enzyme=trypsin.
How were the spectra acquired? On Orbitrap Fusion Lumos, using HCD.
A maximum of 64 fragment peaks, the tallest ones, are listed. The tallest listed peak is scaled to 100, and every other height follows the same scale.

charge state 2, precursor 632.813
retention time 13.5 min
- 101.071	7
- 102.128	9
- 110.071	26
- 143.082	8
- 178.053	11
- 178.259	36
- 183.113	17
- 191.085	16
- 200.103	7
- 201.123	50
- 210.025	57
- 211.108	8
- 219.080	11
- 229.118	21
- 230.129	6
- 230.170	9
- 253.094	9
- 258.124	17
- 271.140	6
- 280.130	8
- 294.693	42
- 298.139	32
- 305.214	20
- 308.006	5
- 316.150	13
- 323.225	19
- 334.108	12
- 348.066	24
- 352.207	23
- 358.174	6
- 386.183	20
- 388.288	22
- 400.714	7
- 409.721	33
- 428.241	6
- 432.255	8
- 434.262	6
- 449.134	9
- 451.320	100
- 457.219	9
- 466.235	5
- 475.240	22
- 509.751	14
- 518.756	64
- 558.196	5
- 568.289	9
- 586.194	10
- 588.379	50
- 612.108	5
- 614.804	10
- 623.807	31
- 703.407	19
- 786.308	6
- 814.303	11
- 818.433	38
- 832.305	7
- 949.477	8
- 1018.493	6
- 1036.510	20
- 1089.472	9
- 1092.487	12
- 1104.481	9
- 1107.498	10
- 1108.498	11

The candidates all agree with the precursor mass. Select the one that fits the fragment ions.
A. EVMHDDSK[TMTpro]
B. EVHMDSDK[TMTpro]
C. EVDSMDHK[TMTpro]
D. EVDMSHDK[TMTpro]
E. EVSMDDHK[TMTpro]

Option E. How many b and y ions does each candidate match? 6 for A, 6 for B, 8 for C, 7 for D and 13 for E.

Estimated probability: 99%
Ions assigned: [(451.320, "y1"), (588.379, "y2"), (703.407, "y3"), (818.433, "y4"), (409.721, "y4++"), (949.477, "y5"), (475.240, "y5++"), (1036.510, "y6"), (518.756, "y6++"), (568.289, "y7++"), (229.118, "b2"), (316.150, "b3"), (814.303, "b7"), (400.714, "y4-H2O++"), (466.235, "y5-H2O++"), (1018.493, "y6-H2O"), (509.751, "y6-H2O++"), (211.108, "b2-H2O"), (298.139, "b3-H2O"), (201.123, "a2"), (786.308, "a7"), (623.807, "precursor-H2O++"), (191.085, "internal SM-CO"), (219.080, "internal SM"), (253.094, "internal DH"), (334.108, "internal SMD"), (449.134, "internal SMDD"), (110.071, "imm H"), (305.214, "cleaved tag")]